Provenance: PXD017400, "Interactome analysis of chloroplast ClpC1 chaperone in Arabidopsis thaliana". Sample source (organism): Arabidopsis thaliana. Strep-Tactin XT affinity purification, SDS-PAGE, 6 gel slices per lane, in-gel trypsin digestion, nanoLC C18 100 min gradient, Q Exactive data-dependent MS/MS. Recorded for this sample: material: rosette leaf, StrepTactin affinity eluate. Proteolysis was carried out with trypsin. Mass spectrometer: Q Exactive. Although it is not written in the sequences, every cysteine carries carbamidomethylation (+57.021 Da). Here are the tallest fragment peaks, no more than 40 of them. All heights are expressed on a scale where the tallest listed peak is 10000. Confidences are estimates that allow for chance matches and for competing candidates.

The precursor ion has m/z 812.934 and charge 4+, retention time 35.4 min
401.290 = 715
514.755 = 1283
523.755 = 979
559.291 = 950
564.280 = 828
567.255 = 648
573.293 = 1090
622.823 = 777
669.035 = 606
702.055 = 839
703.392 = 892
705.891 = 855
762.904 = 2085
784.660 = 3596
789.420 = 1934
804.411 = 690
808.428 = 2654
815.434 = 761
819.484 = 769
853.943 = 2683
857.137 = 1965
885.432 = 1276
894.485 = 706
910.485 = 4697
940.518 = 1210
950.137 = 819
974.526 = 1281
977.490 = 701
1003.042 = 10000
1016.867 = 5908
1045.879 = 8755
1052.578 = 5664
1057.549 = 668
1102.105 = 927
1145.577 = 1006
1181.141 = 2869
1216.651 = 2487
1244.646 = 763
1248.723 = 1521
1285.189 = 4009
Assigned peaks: 401.290: y3; 514.755: b11-H2O++; 523.755: b11++; 564.280: b12-H2O++; 567.255: b6; 573.293: b12++; 622.823: b13++; 669.035: y18+++; 702.055: y19+++; 703.392: y12++; 762.904: b16-H2O++; 784.660: y30++++; 789.420: y14++; 808.428: parent-H2O++++; 819.484: y7; 853.943: y15++; 857.137: y24+++; 910.485: y16++; 940.518: y26+++; 950.137: b28+++; 974.526: y17++; 1003.042: y18++; 1016.867: y29+++; 1045.879: y30+++; 1052.578: y19++; 1102.105: y20++; 1145.577: b12; 1181.141: y22++; 1216.651: y23++; 1244.646: b13; 1285.189: y24++
Matches: {"LSGGDHIHAGTVVGKLEGDRESTLGFVDLLR": 0.99}
Elemental formula: C141H230N42O46; Calculated monoisotopic mass: 3247.6949 Da; Explained intensity: 90%; Taxon: Arabidopsis thaliana; Measured neutral mass: 3247.707 Da; Order taken from the database: G3-D5, G10-T11, G18-D19, R20-L24, G25-D28, L29-R31